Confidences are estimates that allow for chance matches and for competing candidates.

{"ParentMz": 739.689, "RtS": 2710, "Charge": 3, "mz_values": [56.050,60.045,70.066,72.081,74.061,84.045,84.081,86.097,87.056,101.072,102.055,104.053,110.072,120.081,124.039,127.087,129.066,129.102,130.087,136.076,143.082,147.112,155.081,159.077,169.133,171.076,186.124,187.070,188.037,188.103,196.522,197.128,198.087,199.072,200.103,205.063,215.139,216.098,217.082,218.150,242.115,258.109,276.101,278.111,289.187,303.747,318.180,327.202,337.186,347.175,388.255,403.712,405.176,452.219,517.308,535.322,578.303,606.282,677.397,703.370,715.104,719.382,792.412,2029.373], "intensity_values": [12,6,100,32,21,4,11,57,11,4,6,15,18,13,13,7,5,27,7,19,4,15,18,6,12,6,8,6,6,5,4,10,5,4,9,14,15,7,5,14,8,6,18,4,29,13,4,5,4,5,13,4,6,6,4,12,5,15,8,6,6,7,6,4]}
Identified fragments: y1+ +K at 147.112 | y1++ at 74.061 | y2+ +A at 218.150 | y3+ +A at 289.187 | y4+ +V at 388.255 | y5+ +F at 535.322 | y7+ +AA at 677.397 | b2+ +PG at 155.081 | b3+ +S at 242.115 | b7+ at 719.382 | b8++ +S at 403.712 | y1-H2O+ at 129.102 | y1-NH3+ at 130.087 | b4-H2O+ at 337.186 | a2+ at 127.087 | int(AA) at 143.082 | int(DA-CO) at 159.077 | int(DA) at 187.070 | int(NT-CO) at 188.103 | int(NT-H2O) at 198.087 | int(NT) at 216.098 | int(ADA) at 258.109 | int(AFV) at 318.180 | int(DAAF) at 405.176 | imm. S at 60.045 | imm. P at 70.066 | imm. V at 72.081 | imm. K-NH3 at 84.081 | imm. L/I at 86.097 | imm. N at 87.056 | imm. M at 104.053 | imm. H at 110.072 | imm. F at 120.081
Rank 1: PGSINHISMNTSDADAAFVAAK, probability 0.99
PTMs: none; Formula: C94H149N27O33S; Share of listed intensity explained: 67%; Cleavages seen: 10 of 21; Source protein: Lactoylglutathione lyase-like protein (FTRO_0013530, A0A3F3GZ87); Residues: 66-87; Protein's organism: Fructobacillus tropaeoli; Neutral mass: 2216.045 Da; Residues the ladder does not order: P1-G2, I4-I7, M9-D15

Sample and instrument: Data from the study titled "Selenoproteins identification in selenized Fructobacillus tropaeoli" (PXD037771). Sample organism: Fructobacillus tropaeoli. Recorded for this sample: strain: CRL 2034; material: cell-free extract; medium: MRSf; time: 24 h growth; extract: size-exclusion chromatography selenium peak fraction, trypsin digest. Cleavage enzyme: trypsin. Fragment spectra were generated by HCD and measured on Q Exactive HF.